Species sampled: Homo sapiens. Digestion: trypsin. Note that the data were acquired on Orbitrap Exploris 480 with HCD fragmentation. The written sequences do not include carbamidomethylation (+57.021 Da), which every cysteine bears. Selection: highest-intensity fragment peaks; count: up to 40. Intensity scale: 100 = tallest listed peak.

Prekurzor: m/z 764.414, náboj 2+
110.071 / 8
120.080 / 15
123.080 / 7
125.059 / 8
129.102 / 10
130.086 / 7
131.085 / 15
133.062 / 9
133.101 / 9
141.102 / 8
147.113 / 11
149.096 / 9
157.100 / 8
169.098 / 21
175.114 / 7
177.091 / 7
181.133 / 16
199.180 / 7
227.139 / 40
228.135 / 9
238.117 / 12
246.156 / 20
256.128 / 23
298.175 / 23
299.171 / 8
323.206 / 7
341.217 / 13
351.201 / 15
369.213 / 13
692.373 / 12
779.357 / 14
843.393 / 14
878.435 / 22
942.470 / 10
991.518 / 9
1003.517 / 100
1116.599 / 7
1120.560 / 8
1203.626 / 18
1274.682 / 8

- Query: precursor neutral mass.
  Take the m/z, subtract 1.00728, multiply what remains by 2, and you get 1526.813 Da.

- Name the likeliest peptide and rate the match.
  GVPASLPVDFAIDAR
Match probability: 99%

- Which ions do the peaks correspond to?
  246.156 y2, 692.373 y6, 1003.517 y9, 1116.599 y10, 1203.626 y11, 1274.682 y12, 157.100 b2, 129.102 a2, 238.117 int. PAS-18, 256.128 int. PAS, 298.175 int. SLP, 369.213 int. PASL, 120.080 Imm-F

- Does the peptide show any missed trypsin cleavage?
  No site was missed.

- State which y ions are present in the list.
  y2, y6, y9, y10, y11 and y12.

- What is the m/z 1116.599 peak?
  At m/z 1116.599: y10, corresponding to the last 10 residues (LPVDFAIDAR), charge 1+.